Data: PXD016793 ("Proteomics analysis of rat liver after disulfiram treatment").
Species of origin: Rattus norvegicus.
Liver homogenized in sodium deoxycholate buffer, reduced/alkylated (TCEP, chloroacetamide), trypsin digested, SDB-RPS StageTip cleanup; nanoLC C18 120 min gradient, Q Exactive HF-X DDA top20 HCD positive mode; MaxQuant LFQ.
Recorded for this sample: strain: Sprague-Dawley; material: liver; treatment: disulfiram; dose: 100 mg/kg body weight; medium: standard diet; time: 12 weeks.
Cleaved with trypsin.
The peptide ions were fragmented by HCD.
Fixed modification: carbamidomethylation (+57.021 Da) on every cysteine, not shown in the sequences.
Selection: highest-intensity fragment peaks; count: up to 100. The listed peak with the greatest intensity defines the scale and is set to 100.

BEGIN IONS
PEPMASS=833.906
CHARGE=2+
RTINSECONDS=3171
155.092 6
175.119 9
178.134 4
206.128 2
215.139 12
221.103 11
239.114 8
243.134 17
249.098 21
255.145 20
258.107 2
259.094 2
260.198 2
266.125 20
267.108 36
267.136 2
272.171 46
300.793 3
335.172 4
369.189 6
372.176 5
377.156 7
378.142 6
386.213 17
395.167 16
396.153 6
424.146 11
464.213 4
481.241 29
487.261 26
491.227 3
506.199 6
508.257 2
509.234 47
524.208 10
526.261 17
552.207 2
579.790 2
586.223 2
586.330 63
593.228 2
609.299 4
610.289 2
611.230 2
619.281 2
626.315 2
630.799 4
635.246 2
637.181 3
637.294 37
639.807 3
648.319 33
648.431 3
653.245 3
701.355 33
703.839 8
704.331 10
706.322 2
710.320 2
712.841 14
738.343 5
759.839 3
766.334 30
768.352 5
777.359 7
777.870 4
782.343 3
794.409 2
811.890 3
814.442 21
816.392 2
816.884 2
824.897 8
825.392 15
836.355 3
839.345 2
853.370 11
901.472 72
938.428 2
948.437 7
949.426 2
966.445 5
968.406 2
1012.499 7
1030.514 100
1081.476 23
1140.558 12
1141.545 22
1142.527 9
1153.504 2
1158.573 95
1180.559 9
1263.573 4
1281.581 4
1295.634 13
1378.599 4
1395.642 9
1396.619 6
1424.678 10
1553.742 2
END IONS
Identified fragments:
mz,ion
1030.51,y9
1158.57,y10
901.47,y8
586.33,y5
509.23,b4
272.17,y2
637.29,b5
267.11,int. EH
648.32,y11++
701.36,y6
766.33,b6
481.24,a4
487.26,y4
1081.48,b9
1141.55,y10-NH3
814.44,y7
249.10,int. EH-H2O
266.13,int. HQ
255.15,y2-NH3
243.13,b2
386.21,y3
395.17,int. EHQ
825.39,precursor-NH3++
712.84,y12++
1295.63,y11
1140.56,y10-H2O
215.14,a2
853.37,b7
1424.68,y12
704.33,y12-NH3++
524.21,int. EEHQ
1395.64,b12
1180.56,b10
175.12,y1
239.11,int. EH-CO
703.84,y12-H2O++
824.90,precursor-H2O++
377.16,int. EHQ-H2O
948.44,b8-H2O
777.36,y13++
1012.50,y9-H2O
396.15,int. EEH
378.14,int. EEH-H2O
369.19,y3-NH3
768.35,y13-H2O++
372.18,b3
966.45,b8
738.34,b13-NH3++
609.30,a5
1263.57,b11-H2O
1281.58,b11
1378.60,b12-NH3
491.23,b4-H2O
639.81,y11-NH3++
619.28,b5-H2O
949.43,b8-NH3
579.79,y10++
259.09,int. EE
258.11,int. QE
Assignment: IEEHQESLDVTNPR
Confidence in the match: 99%
Modifications: none; Molecular formula: C69H111N21O27; Calculated monoisotopic mass: 1665.7958 Da; Explained intensity: 88%; Bond coverage: 13 of 13; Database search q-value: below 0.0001; Precursor neutral mass: 1665.797 Da; Order taken from the database: none